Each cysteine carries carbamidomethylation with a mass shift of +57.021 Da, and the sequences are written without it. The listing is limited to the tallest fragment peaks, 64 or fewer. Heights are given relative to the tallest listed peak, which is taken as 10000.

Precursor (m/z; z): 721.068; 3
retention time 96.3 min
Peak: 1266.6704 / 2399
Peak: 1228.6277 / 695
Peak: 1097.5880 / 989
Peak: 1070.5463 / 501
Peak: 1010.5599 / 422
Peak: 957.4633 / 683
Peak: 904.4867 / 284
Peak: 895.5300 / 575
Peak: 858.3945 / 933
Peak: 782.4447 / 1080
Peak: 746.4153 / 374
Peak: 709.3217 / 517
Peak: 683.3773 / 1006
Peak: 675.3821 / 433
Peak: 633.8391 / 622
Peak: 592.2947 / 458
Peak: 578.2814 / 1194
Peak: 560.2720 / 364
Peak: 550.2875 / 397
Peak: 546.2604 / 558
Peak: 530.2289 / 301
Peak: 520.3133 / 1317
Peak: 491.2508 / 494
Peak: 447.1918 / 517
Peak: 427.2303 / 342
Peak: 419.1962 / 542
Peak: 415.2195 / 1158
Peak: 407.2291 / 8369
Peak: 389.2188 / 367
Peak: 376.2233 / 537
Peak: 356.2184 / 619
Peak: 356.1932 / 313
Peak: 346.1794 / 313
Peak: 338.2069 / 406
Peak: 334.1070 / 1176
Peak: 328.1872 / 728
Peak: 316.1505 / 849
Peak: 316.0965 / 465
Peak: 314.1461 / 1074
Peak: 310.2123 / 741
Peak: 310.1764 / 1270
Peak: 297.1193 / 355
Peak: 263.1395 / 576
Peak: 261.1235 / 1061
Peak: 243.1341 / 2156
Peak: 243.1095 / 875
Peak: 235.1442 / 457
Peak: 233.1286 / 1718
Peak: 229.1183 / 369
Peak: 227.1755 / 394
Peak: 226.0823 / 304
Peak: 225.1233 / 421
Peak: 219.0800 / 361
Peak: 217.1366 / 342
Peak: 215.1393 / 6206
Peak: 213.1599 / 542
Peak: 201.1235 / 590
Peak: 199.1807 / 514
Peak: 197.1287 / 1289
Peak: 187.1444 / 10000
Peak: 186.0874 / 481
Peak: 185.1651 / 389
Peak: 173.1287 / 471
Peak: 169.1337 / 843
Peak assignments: 592.29 [y6] | 858.39 [y8] | 957.46 [y9] | 1070.55 [y10] | 1266.67 [y12] | 633.84 [y12++] | 243.13 [b2] | 356.22 [b3] | 782.44 [b7] | 895.53 [b8] | 225.12 [b2-H2O] | 338.21 [b3-H2O] | 215.14 [a2] | 310.21 [int. LPV] | 314.15 [int. ANQ] | 356.19 [int. NQL] | 427.23 [int. IANQ] | 675.38 [int. PVIVHE]
Ranked matches:
1. ELLIANQLPVIVHEASATDK | 90%
Modifications: none
Formula: C96H161N25O31
Theoretical neutral mass: 2160.1790 Da
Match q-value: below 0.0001
Precursor neutral mass: 2160.182 Da
Residues the ladder does not order: E1-L2, I4-Q7, P9-V10, H13-E14, A15-K20

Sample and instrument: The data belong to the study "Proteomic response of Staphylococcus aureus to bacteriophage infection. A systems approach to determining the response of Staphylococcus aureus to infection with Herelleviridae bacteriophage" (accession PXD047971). The sample comes from Staphylococcus aureus. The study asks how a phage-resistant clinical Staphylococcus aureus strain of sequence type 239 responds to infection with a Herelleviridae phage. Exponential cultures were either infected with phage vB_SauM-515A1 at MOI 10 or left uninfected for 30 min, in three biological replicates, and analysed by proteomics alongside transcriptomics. Sample details: strain: SA191REV (sequence type 239); material: cells; medium: LB. enzyme=trypsin. Acquisition instrument: Q Exactive HF.